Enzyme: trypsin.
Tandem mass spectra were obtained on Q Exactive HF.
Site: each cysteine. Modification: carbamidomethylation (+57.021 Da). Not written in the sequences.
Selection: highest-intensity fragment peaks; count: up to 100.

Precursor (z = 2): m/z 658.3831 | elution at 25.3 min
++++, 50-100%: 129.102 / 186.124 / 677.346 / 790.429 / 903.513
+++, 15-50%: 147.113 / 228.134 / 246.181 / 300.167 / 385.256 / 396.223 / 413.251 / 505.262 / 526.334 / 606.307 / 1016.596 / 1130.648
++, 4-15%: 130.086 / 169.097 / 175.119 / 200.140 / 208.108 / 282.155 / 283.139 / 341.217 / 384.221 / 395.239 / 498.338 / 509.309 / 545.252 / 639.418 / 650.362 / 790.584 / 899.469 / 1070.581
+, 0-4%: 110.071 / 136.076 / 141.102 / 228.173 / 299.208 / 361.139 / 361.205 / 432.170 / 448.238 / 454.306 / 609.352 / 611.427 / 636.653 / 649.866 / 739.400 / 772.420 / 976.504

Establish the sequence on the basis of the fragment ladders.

The uncharged mass of the precursor at m/z 658.3831 (2+) is 1314.752 Da.

y ions: C-terminus first, starting mass water plus a proton (19.018):
y1 147.113: +128.095 = K
y2 246.181: +99.068 = V
y3 361.205: +115.024 = D
y4 448.238: +87.033 = S
y5 505.262: +57.024 = G
y6 606.307: +101.045 = T
y7 677.346: +71.039 = A
y8 790.429: +113.083 = L/I
y9 903.513: +113.084 = L/I
y10 1016.596: +113.083 = L/I
y11 1130.648: +114.052 = N
MH+ - last y ion: 185.11 = possibly G + K

b series, N-terminal end first, starting from the mass of a proton (1.007):
b2 186.124: +185.117 = possibly G + K
b3 300.167: +114.043 = N
b4 413.251: +113.084 = L/I
b5 526.334: +113.083 = L/I
b6 639.418: +113.084 = L/I
b? 1070.581: +431.163 = a gap, left open
From: last b ion; to: whole peptide (MH+ - H2O); difference: 227.17 = possibly K + V

Result: [gap 185.117]NLLLATGSDVK, incomplete where a mass is shown. Each L may be isoleucine.

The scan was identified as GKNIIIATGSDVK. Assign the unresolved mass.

GK accounts for the 185.117 gap (calc. 185.116).
Calculated mass 1314.751 Da; observed 1314.752 Da.

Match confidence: 99%
Matched peaks: 129.102 y1-H2O, 130.086 y1-NH3, 147.113 y1, 169.097 b2-NH3, 186.124 b2, 200.140 int. NI-CO, 228.134 int. NI, 246.181 y2, 282.155 b3-H2O, 283.139 b3-NH3, 300.167 b3, 341.217 int. NII, 361.205 y3, 385.256 a4, 395.239 b4-H2O, 396.223 b4-NH3, 413.251 b4, 448.238 y4, 498.338 a5, 505.262 y5, 509.309 b5-NH3, 526.334 b5, 606.307 y6, 611.427 a6, 639.418 b6, 649.866 precursor-NH3++, 650.362 precursor-NH3++ iso1, 677.346 y7, 772.420 y8-H2O, 790.429 y8, 903.513 y9, 1016.596 y10, 1070.581 b11, 1130.648 y11